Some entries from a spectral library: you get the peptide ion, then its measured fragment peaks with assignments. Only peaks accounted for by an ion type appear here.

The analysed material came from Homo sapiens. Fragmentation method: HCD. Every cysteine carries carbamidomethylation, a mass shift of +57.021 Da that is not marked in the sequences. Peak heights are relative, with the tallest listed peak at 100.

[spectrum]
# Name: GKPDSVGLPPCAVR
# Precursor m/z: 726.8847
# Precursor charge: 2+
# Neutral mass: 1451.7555
169.0973:3 (b2-NH3) / 175.1196:7 (y1) / 185.0923:4 (int(PD-CO)) / 186.1241:15 (b2) / 213.0875:13 (int(PD)) /
226.1187:2 (int(SVG-H2O)) / 244.1305:2 (int(SVG)) / 266.1505:1 (b3-NH3) / 282.1088:5 (int(PDS-H2O)) / 300.1195:15 (int(PDS)) /
381.1779:10 (b4-NH3) / 398.2055:5 (b4) / 399.1872:9 (int(PDSV)) / 428.2126:1 (int(KPDS)) / 456.2086:5 (int(PDSVG)) /
485.2357:1 (b5) / 569.2939:15 (int(PDSVGL)) / 584.3041:3 (b6) / 602.3098:4 (y5) / 634.3279:16 (y12++) /
682.3356:3 (y6-NH3) / 699.3613:100 (y6) / 754.4113:10 (b8) / 812.4451:8 (y7) / 869.4667:52 (y8) /
968.5365:10 (y9) / 1055.5687:16 (y10) / 1170.5948:9 (y11) / 1267.6479:22 (y12)
ID confidence: 0.99